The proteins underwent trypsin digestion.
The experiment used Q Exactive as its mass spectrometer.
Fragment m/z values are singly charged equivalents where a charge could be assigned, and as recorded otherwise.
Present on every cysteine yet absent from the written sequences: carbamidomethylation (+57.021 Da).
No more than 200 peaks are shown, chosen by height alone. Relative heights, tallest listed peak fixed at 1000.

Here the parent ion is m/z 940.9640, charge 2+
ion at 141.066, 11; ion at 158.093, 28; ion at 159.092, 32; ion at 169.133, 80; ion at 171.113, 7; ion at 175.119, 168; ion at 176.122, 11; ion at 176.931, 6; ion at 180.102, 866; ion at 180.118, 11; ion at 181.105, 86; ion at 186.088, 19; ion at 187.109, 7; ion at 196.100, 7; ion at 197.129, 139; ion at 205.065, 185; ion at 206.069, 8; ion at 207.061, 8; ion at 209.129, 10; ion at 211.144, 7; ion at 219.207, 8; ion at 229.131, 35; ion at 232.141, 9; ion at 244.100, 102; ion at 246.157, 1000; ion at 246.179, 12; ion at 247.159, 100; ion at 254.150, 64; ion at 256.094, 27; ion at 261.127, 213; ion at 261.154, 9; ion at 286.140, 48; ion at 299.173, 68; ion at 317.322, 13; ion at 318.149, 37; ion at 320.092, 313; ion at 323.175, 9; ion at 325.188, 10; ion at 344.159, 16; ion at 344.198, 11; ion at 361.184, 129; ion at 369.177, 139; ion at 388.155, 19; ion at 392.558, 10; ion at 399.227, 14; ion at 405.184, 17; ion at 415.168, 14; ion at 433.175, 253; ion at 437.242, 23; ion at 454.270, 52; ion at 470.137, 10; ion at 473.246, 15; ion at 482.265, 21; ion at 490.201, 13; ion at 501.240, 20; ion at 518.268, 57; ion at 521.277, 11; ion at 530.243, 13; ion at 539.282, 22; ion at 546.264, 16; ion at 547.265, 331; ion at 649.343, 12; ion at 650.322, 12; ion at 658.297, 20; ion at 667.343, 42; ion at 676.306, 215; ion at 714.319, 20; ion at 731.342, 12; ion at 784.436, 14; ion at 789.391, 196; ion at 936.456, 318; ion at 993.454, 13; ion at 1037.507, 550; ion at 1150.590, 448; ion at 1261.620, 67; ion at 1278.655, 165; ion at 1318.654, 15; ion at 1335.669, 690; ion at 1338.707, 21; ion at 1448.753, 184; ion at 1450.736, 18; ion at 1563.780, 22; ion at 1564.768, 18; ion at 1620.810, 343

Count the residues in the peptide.
The peptide has 16 residues.

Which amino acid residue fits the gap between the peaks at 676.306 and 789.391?
The gap equals 113.085 and corresponds to leucine or isoleucine (L/I), which has a residue mass of 113.084.

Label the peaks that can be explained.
[(175.119, "y1"), (246.157, "y2"), (361.184, "y3"), (547.265, "y4"), (676.306, "y5"), (789.391, "y6"), (936.456, "y7"), (1037.507, "y8"), (1150.590, "y9"), (1278.655, "y10"), (1335.669, "y11"), (1448.753, "y12"), (1563.780, "y13"), (1620.810, "y14"), (261.127, "b2"), (318.149, "b3"), (433.175, "b4"), (546.264, "b5"), (731.342, "b7"), (158.093, "y1-NH3"), (229.131, "y2-NH3"), (344.159, "y3-NH3"), (530.243, "y4-NH3"), (658.297, "y5-H2O"), (1261.620, "y10-NH3"), (1318.654, "y11-NH3"), (197.129, "b2-CH4SO"), (254.150, "b3-CH4SO"), (369.177, "b4-CH4SO"), (415.168, "b4-H2O"), (482.265, "b5-CH4SO"), (539.282, "b6-CH4SO"), (667.343, "b7-CH4SO"), (714.319, "b7-NH3"), (405.184, "a4"), (518.268, "a5"), (171.113, "internal LG"), (186.088, "internal GQ"), (205.065, "internal M[Oxidation]G"), (286.140, "internal GDL"), (299.173, "internal LGQ"), (320.092, "internal M[Oxidation]GD"), (159.092, "W immonium"), (176.122, "y1 isotope"), (206.069, "internal M[Oxidation]G isotope"), (247.159, "y2 isotope")]

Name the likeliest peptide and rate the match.
1) LM[Oxidation]GDLGQLTFLEWDAR (prob. 99%)

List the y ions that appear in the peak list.
y1, y2, y3, y4, y5, y6, y7, y8, y9, y10, y11, y12, y13 and y14.

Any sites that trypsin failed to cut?
None.

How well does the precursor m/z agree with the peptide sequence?
The expected m/z is 940.9642, making the error -0.2 ppm.

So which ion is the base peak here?
m/z 246.157 represents y2, namely the last 2 residues (AR), charge 1+.